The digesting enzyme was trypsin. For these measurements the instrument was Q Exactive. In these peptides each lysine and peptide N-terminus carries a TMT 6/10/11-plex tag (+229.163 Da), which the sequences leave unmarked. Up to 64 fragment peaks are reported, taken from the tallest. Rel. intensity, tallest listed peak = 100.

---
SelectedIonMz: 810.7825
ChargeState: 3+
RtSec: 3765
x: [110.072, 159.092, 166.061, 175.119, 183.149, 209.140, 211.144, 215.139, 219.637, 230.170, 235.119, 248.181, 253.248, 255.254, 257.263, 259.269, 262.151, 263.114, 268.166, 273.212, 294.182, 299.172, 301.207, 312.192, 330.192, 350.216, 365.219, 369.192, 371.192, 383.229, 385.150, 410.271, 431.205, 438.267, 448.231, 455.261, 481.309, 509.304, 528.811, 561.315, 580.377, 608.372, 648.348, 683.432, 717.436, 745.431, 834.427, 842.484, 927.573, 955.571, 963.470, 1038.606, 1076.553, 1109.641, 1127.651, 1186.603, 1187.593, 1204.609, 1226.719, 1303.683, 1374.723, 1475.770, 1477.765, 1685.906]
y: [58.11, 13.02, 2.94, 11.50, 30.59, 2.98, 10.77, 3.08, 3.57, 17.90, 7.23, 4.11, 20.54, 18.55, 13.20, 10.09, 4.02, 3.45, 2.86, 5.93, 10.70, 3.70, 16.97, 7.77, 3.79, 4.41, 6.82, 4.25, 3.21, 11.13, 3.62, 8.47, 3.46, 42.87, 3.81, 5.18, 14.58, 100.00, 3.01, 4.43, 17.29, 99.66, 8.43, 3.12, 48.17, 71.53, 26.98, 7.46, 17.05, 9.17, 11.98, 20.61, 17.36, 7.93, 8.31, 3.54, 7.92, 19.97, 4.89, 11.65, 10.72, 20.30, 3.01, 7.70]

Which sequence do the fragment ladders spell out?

With m/z 810.7825 and charge 3+, the precursor has a neutral mass of 2429.326 Da.

In the y series, reading runs from the C-terminus and begins at water plus a proton (19.018):
y1 175.119: +156.101 = R
y2 262.151: +87.032 = S
y3 448.231: +186.080 = W
y4 561.315: +113.084 = L/I
y5 648.348: +87.033 = S
y6 834.427: +186.079 = W
y7 963.470: +129.043 = E
y8 1076.553: +113.083 = L/I
y9 1204.609: +128.056 = Q
y10 1303.683: +99.074 = V
y11 1374.723: +71.040 = A
y12 1475.770: +101.047 = T
y14 1685.906: +210.136 = a gap that may be L/I + P (this step gives no order)
What remains between the final y ion and the whole peptide (MH+)? 744.43 = an unread stretch

Reading from the N-terminal end, the b series starts at a proton (1.007):
b1 301.207: +300.200 = A with the terminal +229.16
b2 438.267: +137.060 = H
b3 509.304: +71.037 = A
b4 608.372: +99.068 = V
b5 745.431: +137.059 = H
b6 842.484: +97.053 = P
b7 955.571: +113.087 = L/I
b9 1127.651: +172.080 = a gap that may be A + T (this step gives no order)
b10 1226.719: +99.068 = V

Result: AHAVHPITAVQLEWSLWSR, 2429.317 Da (calculated). The steps do not tell L from I, so the letters chosen there are not shown by the ladders.

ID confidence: almost certain
Annotation: 175.119 y1 | 262.151 y2 | 448.231 y3 | 561.315 y4 | 648.348 y5 | 834.427 y6 | 963.470 y7 | 1076.553 y8 | 1204.609 y9 | 1303.683 y10 | 1374.723 y11 | 1475.770 y12 | 1685.906 y14 | 301.207 b1 | 438.267 b2 | 219.637 b2²⁺ | 509.304 b3 | 608.372 b4 | 745.431 b5 | 842.484 b6 | 955.571 b7 | 528.811 b8²⁺ | 1127.651 b9 | 1226.719 b10 | 431.205 y3-NH3 | 1186.603 y9-H2O | 1187.593 y9-NH3 | 1038.606 b8-H2O | 1109.641 b9-H2O | 273.212 a1 | 410.271 a2 | 481.309 a3 | 580.377 a4 | 717.436 a5 | 927.573 a7 | 183.149 int PI-CO | 211.144 int PI | 215.139 int IT | 235.119 int HP | 294.182 int PIT-H2O | 299.172 int AVQ | 312.192 int PIT | 371.192 int QLE | 383.229 int PITA | 110.072 imm. H | 159.092 imm. W | 230.170 tag ion